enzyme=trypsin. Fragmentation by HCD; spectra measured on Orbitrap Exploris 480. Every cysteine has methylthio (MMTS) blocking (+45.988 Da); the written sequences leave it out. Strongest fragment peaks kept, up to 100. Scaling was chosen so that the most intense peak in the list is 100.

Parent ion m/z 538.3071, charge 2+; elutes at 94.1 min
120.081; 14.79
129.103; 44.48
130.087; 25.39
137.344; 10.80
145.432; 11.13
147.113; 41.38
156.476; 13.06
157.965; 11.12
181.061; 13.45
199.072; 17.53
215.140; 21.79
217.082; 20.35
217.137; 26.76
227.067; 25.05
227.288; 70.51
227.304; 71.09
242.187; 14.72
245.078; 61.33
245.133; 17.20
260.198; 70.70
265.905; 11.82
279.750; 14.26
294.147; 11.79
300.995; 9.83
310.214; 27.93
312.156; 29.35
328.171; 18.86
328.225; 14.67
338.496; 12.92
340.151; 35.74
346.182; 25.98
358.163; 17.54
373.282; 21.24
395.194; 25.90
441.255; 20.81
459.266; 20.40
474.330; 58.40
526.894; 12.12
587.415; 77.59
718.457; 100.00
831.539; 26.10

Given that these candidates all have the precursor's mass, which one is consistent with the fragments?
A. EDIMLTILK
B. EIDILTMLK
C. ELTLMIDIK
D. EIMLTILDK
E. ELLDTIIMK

(A)
How many b and y ions does each candidate match? 9 for A, 4 for B, 2 for C, 1 for D and 1 for E.

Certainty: confident
Marked peaks:
| m/z | ion |
|---|---|
| 147.113 | y1 |
| 260.198 | y2 |
| 373.282 | y3 |
| 474.330 | y4 |
| 587.415 | y5 |
| 718.457 | y6 |
| 831.539 | y7 |
| 245.078 | b2 |
| 358.163 | b3 |
| 129.103 | y1-H2O |
| 130.087 | y1-NH3 |
| 242.187 | y2-H2O |
| 227.067 | b2-H2O |
| 340.151 | b3-H2O |
| 217.082 | a2 |
| 215.140 | int LT |
| 217.137 | int IM-CO |
| 245.133 | int IM |
| 310.214 | int LTI-H2O |
| 328.171 | int MLT-H2O |
| 328.225 | int LTI |
| 346.182 | int MLT |
| 459.266 | int IMLT |